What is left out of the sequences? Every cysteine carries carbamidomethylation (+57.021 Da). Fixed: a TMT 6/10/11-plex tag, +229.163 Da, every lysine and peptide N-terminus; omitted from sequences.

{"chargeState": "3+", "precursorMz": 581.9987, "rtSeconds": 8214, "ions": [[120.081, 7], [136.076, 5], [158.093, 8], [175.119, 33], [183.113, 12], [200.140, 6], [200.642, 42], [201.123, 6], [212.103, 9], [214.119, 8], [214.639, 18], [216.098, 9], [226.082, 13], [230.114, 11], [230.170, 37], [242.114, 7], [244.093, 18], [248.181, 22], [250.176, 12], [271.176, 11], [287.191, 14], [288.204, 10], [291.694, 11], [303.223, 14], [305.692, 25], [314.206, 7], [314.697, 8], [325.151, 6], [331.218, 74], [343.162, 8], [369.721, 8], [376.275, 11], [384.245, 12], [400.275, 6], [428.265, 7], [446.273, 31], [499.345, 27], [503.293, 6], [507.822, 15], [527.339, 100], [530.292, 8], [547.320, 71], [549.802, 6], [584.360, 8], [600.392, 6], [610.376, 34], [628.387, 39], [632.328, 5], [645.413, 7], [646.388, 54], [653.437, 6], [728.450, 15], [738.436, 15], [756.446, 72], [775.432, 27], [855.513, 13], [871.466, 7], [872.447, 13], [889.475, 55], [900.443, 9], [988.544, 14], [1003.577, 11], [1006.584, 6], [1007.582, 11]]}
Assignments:
175.12: y1 +R
288.20: y2 +L
446.27: y4 +GT
547.32: y5 +T
646.39: y6 +V
775.43: y7 +E
889.48: y8 +N
988.54: y9 +V
331.22: b1 +T
527.34: b3 +PV
628.39: b4 +T
756.45: b5 +Q
855.51: b6 +V
158.09: y1-17
271.18: y2-17
428.27: y4-18
530.29: y5-17
871.47: y8-18
872.45: y8-17
549.80: y10-18(2+)
610.38: b4-18
738.44: b5-18
303.22: a1
400.28: a2
499.35: a3
600.39: a4
728.45: a5
183.11: internal VT-18
201.12: internal VT
212.10: internal TQ-18
214.12: internal VN
216.10: internal NE-28
226.08: internal NE-18
230.11: internal TQ
244.09: internal NE
325.15: internal VNE-18
343.16: internal VNE
230.17: cleaved tag
Likeliest peptide: TPVTQVNEVTGTLR
Conf.: confident
Formula: C72[13C]4H131N20[15N]O25; Error: +0.8 ppm; Bond coverage: 11 of 13; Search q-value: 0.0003; Protein: Large ribosomal subunit protein mL49 (MRPL49, Q13405); Neutral mass: 1742.974 Da

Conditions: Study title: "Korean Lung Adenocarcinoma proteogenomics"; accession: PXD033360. The sample was sourced from Homo sapiens. Conditions of this sample: material: lung tissue; clinical group: never-smoker lung adenocarcinoma without EGFR or ALK alteration; extract: tryptic peptides, high-pH reversed-phase fraction, global proteome; fraction: 14. Proteins were subjected to digestion with trypsin. The mass spectrometer used was Q Exactive, with HCD as the fragmentation method.